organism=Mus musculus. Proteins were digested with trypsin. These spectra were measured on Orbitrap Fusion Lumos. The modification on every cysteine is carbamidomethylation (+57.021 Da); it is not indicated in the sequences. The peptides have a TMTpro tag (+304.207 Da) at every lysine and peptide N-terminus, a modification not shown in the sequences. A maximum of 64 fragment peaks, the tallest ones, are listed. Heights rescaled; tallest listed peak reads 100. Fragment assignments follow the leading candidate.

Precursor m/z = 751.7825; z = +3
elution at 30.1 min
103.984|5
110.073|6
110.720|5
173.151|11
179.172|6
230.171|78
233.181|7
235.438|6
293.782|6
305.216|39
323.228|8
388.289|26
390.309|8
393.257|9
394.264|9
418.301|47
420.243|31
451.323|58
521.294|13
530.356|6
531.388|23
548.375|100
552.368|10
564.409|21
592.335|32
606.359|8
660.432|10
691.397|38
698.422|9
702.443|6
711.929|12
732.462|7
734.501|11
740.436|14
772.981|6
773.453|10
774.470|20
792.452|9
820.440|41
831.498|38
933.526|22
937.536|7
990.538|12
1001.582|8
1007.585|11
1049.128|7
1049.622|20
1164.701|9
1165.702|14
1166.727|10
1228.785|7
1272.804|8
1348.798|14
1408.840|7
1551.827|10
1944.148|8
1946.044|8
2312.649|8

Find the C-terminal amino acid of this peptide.
Lysine, symbol K.

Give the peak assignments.
548.375 y2, 451.323 y1, 820.440 b5, 305.216 intact tag, 831.498 y5, 691.397 b4, 420.243 b1, 933.526 b6, 774.470 y4, 740.436 b9++, 521.294 b2, 990.538 b7, 711.929 b8++, 732.462 internal ELGK

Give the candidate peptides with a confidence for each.
1. DTAVELGKGPEPK [0.99]

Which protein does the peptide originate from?
Microtubule-associated protein 1A (Map1a, Q9QYR6), residues 1404 to 1416.